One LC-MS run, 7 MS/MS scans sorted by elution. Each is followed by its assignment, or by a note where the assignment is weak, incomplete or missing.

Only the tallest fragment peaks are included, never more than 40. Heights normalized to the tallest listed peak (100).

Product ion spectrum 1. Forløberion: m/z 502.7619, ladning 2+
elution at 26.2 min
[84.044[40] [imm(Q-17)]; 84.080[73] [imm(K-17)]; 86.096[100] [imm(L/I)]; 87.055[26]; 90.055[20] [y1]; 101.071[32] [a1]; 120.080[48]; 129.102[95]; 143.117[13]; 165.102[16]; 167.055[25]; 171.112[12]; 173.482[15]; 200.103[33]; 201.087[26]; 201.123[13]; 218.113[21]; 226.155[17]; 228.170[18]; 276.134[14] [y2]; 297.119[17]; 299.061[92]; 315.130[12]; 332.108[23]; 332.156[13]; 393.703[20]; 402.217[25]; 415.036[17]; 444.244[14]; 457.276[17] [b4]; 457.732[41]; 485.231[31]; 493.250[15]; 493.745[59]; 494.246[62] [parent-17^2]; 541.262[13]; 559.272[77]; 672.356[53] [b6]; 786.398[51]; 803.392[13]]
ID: QLSKQSGWA (0.35)

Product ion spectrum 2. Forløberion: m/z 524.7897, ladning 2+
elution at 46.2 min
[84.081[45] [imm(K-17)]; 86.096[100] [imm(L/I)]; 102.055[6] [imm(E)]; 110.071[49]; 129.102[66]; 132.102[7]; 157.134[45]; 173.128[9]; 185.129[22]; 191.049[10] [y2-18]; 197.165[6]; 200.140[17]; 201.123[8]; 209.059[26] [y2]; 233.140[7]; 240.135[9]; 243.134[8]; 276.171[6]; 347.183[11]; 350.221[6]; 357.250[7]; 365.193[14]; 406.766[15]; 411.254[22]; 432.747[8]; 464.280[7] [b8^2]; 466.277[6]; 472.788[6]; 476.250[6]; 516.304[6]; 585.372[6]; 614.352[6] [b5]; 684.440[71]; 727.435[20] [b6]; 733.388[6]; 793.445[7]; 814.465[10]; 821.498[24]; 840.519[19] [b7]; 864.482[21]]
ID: KLKEDILSC (0.90)
Mods: none
Molecular formula: C45H81N11O15S
Precursor error: +1.3 ppm
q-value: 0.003
Protein: Zinc finger MYM-type protein 4 (ZMYM4, Q5VZL5)
Residues: 1270-1278

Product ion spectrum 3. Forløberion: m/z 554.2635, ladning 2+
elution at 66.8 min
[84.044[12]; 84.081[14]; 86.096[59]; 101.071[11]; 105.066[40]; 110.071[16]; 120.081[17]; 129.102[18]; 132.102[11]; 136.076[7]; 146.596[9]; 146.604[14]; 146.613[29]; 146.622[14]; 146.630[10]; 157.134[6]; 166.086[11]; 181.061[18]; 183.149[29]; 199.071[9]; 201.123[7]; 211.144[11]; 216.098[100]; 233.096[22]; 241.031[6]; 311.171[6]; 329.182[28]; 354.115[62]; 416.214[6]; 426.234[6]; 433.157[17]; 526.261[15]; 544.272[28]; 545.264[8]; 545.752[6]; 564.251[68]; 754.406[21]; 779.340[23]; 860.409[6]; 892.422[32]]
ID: no confident match

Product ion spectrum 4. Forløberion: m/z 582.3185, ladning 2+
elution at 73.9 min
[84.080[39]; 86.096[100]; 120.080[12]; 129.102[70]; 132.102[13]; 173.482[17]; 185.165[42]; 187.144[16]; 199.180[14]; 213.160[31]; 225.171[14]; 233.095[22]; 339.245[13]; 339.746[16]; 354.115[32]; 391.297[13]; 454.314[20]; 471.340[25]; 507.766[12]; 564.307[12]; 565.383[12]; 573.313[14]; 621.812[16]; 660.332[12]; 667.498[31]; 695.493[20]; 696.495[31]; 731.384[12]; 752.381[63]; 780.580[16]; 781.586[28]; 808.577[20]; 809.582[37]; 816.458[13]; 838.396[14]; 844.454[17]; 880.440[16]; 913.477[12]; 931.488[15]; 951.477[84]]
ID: no confident match

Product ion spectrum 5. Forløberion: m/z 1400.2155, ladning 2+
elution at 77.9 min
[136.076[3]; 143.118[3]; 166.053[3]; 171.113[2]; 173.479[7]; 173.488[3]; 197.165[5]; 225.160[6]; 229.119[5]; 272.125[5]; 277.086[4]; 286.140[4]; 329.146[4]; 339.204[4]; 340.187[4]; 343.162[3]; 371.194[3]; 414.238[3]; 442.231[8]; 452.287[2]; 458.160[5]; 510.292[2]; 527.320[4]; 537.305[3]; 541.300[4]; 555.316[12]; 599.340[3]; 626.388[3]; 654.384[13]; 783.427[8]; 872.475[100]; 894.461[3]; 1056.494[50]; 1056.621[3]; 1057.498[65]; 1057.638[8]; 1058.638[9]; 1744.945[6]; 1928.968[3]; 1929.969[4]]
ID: no peptide assigned

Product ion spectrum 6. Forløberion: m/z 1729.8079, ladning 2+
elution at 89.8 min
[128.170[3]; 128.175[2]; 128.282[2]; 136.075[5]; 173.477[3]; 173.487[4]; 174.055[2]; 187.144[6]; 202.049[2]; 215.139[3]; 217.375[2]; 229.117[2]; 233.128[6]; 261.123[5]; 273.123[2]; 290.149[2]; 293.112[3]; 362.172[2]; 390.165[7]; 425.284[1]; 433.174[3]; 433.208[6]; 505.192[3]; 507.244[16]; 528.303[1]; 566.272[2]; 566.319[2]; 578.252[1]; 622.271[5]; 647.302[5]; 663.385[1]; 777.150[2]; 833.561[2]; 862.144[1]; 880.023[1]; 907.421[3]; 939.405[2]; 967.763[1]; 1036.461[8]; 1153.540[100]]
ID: none found

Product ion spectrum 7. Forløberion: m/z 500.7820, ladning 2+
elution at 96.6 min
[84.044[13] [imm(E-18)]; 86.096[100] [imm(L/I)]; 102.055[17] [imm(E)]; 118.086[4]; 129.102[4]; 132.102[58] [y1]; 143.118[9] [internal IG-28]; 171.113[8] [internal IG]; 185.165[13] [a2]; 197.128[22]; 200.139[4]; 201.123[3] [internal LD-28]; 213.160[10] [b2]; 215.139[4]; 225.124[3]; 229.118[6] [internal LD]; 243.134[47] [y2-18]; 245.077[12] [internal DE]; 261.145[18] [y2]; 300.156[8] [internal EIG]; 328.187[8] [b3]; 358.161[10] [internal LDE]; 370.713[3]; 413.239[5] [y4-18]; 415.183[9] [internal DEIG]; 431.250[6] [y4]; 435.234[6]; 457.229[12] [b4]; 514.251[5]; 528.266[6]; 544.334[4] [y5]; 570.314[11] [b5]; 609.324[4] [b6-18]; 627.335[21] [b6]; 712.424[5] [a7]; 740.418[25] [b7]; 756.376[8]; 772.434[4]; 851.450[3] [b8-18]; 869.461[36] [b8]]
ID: VLDEIGIEI (0.98)
Mods: none
Molecular formula: C45H77N9O16
Precursor error: +0.6 ppm
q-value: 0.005
Protein: Charged multivesicular body protein 2b (CHMP2B, Q9UQN3)
Residues: 166-174

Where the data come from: Biological source: Homo sapiens. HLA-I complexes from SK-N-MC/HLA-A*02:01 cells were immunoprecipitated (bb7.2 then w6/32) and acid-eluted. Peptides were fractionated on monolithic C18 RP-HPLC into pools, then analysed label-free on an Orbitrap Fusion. The analysis was done without digesting the sample with a protease. Tandem mass spectra were obtained on Orbitrap Fusion by means of HCD fragmentation.